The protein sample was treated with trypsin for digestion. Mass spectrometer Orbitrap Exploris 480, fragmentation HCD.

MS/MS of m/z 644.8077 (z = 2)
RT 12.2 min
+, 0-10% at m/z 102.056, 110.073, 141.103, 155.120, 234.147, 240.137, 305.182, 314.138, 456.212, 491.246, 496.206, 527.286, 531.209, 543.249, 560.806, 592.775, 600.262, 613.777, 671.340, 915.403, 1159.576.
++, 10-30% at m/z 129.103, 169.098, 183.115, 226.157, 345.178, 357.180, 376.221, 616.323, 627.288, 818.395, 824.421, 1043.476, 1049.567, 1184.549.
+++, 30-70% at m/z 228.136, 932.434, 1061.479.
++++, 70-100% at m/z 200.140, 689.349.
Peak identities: y2 +SK at 234.147, y3 +A at 305.182, y4 +A at 376.221, y5 +D at 491.246, y7 +PT at 689.349, y7++ at 345.178, y8 +E at 818.395, y9 +N at 932.434, y10 +E at 1061.479, b2 +NL at 228.136, b3 +E at 357.180, b5 +NE at 600.262, y1-H2O at 129.103, y7-H2O at 671.340, y9-NH3 at 915.403, y10-H2O at 1043.476, a2 at 200.140, PTD internal at 314.138, PTDAA internal at 456.212, imm(E) at 102.056
Peptide call: NLENEPTDAASK
Reliability: 99%
PTMs: none; Elemental formula: C52H85N15O23; Calculated mass: 1287.5943 Da; Explained intensity: 71%; Bonds covered: 8 of 11; Observed mass: 1287.601 Da; Stretches of unproven order: N1-L2, P6-T7, S11-K12